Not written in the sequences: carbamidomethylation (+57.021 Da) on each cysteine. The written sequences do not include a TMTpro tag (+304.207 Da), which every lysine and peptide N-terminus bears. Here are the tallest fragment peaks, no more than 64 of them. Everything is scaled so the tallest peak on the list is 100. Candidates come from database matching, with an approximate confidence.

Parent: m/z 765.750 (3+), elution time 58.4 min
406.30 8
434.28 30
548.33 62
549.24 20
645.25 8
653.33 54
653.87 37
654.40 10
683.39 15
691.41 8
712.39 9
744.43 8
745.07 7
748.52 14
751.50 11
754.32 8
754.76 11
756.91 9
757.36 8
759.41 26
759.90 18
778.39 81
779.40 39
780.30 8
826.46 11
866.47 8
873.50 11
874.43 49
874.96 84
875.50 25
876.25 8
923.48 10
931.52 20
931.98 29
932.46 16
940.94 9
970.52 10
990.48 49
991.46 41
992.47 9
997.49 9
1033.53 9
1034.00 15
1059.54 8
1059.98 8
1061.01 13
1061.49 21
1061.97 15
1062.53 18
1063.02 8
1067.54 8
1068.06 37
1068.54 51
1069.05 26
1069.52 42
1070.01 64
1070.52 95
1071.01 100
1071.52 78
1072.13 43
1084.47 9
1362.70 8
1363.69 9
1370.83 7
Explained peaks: 778.39 = y6, 990.48 = y8 +PD, 712.39 = y9++ +K, 874.96 = y12++ +PPM, 434.28 = b1 +E, 548.33 = b2 +N, 645.25 = b3 +P, 873.50 = b5 +PM, 653.33 = b6++ +K, 759.41 = b8++ +PD, 940.94 = b11++ +FSQ, 997.49 = b12++ +L, 1061.49 = b13++ +Q, 406.30 = a1, 931.52 = y13++ or b11-H2O++, 549.24 = b2 M+1, 779.40 = y6 M+1
Potential peptides: {"ENPPMKPDFSQLQR": "almost certain, 99%"}
Modified residues: only the fixed ones
Matched intensity: 34%
Bond coverage: 9 of 13
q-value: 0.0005
Protein: Histone chaperone ASF1B (ASF1B, Q9NVP2)
Protein positions: 124-137
Order taken from the database: P4-M5, P7-D8, F9-Q11

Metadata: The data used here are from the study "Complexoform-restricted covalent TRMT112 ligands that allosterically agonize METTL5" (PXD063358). Sampled organism(s): Homo sapiens. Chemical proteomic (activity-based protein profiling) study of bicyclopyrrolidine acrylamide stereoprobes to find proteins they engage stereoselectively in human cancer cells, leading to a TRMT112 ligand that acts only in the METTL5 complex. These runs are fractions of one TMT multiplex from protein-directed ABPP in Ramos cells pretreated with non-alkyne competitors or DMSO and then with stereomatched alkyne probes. Sample conditions: strain: Ramos; material: cells; extract: streptavidin enrichment of probe-labelled proteins (protein-directed ABPP); method: TMT multiplex, MS3, Orbitrap; multiplexed conditions: DMSO or competitors FWG-1A, FWG-1B, FWG-2A, FWG-2B (50 µM, 3 h) followed by alkyne probes FWG-3A, FWG-3B, FWG-4A, FWG-4B (10 µM, 1 h); fraction: 08. Proteolysis: trypsin. Precursors were fragmented using CID. Expect fragment mass errors of up to 0.5 m/z.